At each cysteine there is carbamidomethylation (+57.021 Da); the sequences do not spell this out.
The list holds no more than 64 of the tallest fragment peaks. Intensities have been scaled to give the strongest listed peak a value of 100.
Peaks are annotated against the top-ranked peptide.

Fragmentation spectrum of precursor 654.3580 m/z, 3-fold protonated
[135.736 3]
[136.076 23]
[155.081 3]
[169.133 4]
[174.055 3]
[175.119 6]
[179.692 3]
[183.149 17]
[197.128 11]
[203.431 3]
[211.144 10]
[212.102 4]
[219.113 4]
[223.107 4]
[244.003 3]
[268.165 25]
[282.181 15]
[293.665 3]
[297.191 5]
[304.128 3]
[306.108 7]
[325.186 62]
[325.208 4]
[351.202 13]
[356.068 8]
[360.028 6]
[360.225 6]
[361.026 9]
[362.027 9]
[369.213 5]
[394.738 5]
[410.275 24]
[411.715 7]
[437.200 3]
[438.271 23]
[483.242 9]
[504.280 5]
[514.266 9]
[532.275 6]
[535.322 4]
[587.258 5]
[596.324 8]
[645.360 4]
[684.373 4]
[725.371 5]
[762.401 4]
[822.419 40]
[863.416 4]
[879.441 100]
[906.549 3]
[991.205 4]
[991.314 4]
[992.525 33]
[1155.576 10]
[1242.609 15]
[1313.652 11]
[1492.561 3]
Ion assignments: 175.12: y1+ +R | 483.24: y4+ +NGH | 596.32: y5+ +I | 725.37: y6+ +E | 822.42: y7+ +P | 411.72: y7++ | 879.44: y8+ +G | 992.53: y9+ +I | 1313.65: y12+ +ASY | 762.40: y14++ +PI | 197.13: b2+ +[+26.0157]-LG | 268.17: b3+ +A | 325.19: b4+ +G | 438.27: b5+ +I | 535.32: b6+ +P | 169.13: a2+ | 297.19: a4+ | 410.28: a5+ | 155.08: int. GP | 183.15: int. IP-CO | 211.14: int. IP | 282.18: int. PIA | 369.21: int. PIAS | 532.28: int. PIASY | 645.36: int. PIASYI | 136.08: imm. Y
Peptide call: [+26.0157]-LGAGIPIASYIGPEINGHR (good)
Modified residues: an acetaldehyde adduct on the N-terminus; Precursor mass error: -0.4 ppm; Cleavages seen: 13 of 18; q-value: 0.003; Protein match: YNCE-like beta-propeller domain-containing protein (NCAV_0415, A0A2K5APS5); Residues: 511-529; Protein's organism: Candidatus Nitrosocaldus; Measured neutral mass: 1960.052 Da; Stretches of unproven order: L1-G2, A8-Y10, N16-H18

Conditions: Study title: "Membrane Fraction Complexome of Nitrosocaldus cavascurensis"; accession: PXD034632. Species of origin: Candidatus Nitrosocaldus cavascurensis. Proteolysis: trypsin. Measurements were performed with Q Exactive HF as the instrument. Fragments with a clear isotope pattern were recalculated as singly charged ions.